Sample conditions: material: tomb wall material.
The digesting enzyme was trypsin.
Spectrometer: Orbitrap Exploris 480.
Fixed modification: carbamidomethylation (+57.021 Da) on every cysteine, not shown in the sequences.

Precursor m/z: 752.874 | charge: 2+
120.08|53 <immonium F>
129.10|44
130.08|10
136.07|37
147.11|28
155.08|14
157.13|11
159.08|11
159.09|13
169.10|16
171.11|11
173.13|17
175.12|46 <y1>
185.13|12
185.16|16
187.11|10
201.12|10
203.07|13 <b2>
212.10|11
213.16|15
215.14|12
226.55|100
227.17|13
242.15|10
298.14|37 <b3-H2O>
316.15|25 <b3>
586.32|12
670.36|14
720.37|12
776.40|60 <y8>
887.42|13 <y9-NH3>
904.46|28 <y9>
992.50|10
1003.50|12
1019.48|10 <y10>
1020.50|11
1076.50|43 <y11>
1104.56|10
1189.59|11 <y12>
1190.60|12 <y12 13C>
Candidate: DSLLGDQPGAFASAR
Conf.: high
PTMs: none; Theoretical neutral mass: 1503.7318 Da; Intensity explained: 41%; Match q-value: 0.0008; Observed mass: 1503.733 Da; Order not fixed by the main ion series: D1-S2, P8-A14